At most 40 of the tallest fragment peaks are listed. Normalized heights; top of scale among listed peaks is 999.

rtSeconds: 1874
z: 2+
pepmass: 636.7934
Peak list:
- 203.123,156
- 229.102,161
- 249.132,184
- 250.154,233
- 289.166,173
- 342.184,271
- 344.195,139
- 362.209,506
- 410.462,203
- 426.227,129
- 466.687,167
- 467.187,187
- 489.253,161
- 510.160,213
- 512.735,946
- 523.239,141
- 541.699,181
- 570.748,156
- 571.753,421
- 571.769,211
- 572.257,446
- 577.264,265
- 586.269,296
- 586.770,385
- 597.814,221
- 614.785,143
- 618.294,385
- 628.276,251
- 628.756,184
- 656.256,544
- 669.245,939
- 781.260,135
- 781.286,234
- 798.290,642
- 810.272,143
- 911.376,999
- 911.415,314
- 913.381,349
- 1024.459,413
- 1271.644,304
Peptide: TFLLEY[+79.9663]HNR, probability 99%
PTMs: phosphorylation on Y6
Chemical formula: C55H82N15O18P
Calculated monoisotopic mass: 1271.5700 Da
Precursor error: +1.8 ppm
Bond coverage: 7 of 8
Precursor neutral mass: 1271.572 Da
Ion assignments: 911.376 y(6); 512.735 y(7)++; 669.245 y(4); 798.290 y(5); 362.209 b(3); 1024.459 y(7); 586.770 y(8)++ iso1; 586.269 y(8)++; 577.264 y(8)-H2O++; 628.276 parent-NH3++; 289.166 y(2); 344.195 b(3)-H2O; 781.260 y(5)-NH3; 426.227 y(3)

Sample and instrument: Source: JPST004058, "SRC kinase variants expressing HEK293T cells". Species: Homo sapiens. Recorded for this sample: strain: HEK293T; material: cell lysate; extract: TiO2 phosphopeptide enrichment. The digestion used trypsin.